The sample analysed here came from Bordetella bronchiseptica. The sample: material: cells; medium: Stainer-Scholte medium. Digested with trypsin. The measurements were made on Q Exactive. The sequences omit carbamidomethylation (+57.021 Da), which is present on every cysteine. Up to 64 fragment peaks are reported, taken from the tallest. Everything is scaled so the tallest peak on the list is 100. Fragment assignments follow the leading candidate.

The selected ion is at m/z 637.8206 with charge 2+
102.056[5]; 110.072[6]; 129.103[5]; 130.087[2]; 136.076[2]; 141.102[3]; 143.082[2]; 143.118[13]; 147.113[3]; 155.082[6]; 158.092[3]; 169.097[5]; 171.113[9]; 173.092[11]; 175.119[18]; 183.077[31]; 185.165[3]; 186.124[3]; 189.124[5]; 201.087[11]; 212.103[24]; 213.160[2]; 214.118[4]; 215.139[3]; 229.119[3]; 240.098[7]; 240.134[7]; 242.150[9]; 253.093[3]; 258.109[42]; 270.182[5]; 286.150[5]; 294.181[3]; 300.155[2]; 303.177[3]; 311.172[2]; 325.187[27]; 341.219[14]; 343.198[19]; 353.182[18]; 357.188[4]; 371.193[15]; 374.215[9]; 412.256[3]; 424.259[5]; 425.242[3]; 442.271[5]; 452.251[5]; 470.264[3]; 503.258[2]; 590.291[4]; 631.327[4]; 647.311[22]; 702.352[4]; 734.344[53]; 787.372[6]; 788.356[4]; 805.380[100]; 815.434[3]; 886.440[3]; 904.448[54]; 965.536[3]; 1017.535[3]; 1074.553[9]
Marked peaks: y8 at 805.380 | y9 at 904.448 | y7 at 734.344 | b3 at 258.109 | b2-H2O at 183.077 | y6 at 647.311 | a4 at 343.198 | y1 at 175.119 | b4-H2O at 353.182 | b4 at 371.193 | internal AGLV at 341.219 | internal GL-CO at 143.118 | b2 at 201.087 | a2 at 173.092 | internal GL at 171.113 | y3 at 374.215 | y11 at 1074.553 | internal AGL at 242.150 | b3-H2O at 240.098 | y8-H2O at 787.372 | internal GLV at 270.182 | y2-NH3 at 286.150 | a1 at 102.056 | b5-H2O at 452.251 | y5 at 590.291 | y3-NH3 at 357.188 | y8-NH3 at 788.356 | internal LV-CO at 185.165 | b5 at 470.264 | y9-H2O at 886.440 | y1-NH3 at 158.092 | y10 at 1017.535 | y2 at 303.177 | internal LV at 213.160 | y4 at 503.258
Ranking:
- EAGLVASGSEAQR (prob. 0.99)
Formula: C51H87N17O21 | Calculated monoisotopic mass: 1273.6262 Da | Matched intensity: 78% | Backbone bonds with an ion: 11 of 12 | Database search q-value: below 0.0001 | Protein: Tyrosine--tRNA ligase (tyrS, Q7WFD0) | Taxon: Bordetella bronchiseptica | Measured neutral mass: 1273.627 Da